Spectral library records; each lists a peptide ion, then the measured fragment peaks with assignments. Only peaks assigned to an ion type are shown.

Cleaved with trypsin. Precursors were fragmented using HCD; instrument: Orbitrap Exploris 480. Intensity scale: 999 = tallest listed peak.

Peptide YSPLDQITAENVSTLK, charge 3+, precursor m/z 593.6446
101.071: 234 <Q immonium>
102.055: 339 <E immonium>
129.102: 692 <y1-H2O>
130.087: 183 <y1-NH3>
136.076: 999 <Y immonium>
147.112: 371 <y1>
223.107: 564 <a2>
251.099: 238 <b2>
260.197: 163 <y2>
326.171: 455 <int. PLD>
361.245: 180 <y3>
448.276: 345 <y4>
454.227: 375 <int. PLDQ>
547.349: 160 <y5>
661.387: 457 <y6>
686.318: 152 <b6-H2O>
704.318: 513 <b6>
790.429: 656 <y7>
817.408: 191 <b7>
861.471: 775 <y8>
962.514: 944 <y9>
How sure: very strong

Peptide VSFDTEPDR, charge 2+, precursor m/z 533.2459
120.081: 955 <F immonium>
159.113: 589 <a2>
175.119: 441 <y1>
187.107: 520 <b2>
207.112: 320 <int. SF-CO>
235.107: 195 <int. SF>
263.102: 166 <int. FD>
316.165: 91 <b3-H2O>
350.134: 106 <int. SFD>
370.175: 79 <y3-NH3>
387.198: 470 <y3>
516.237: 249 <y4>
617.287: 801 <y5>
714.300: 84 <y6-H2O>
732.315: 999 <y6>
879.382: 990 <y7>
948.402: 109 <y8-H2O>
966.414: 911 <y8>
How sure: very strong